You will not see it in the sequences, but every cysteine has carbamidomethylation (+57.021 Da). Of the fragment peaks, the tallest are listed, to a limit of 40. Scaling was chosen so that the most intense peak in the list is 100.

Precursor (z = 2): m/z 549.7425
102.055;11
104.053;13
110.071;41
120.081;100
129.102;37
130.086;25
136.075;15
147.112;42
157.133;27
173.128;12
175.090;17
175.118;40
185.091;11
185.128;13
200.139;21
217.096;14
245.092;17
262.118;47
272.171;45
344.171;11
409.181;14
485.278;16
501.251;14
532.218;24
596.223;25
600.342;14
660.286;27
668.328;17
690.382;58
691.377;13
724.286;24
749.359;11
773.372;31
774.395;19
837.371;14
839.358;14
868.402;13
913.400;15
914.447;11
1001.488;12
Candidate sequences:
1) FNLQNCM(ox)R - 99%
Elemental formula: C44H71N15O14S2; Theoretical neutral mass: 1097.4746 Da; Precursor error: -3.8 ppm; Intensity explained: 36%; Backbone bonds with an ion: 4 of 7; Observed mass: 1097.470 Da; Order not fixed by the main ion series: F1-N2, N5-M7
Ions assigned: 104.05 is immonium M, 120.08 is immonium F, 175.12 is y1, 245.09 is b2-NH3, 262.12 is b2, 596.22 is y4, 660.29 is y5-CH4SO, 724.29 is y5, 773.37 is y6-CH4SO, 837.37 is y6

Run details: Enzymatic digestion was performed using trypsin. The experiment used HCD for fragmentation.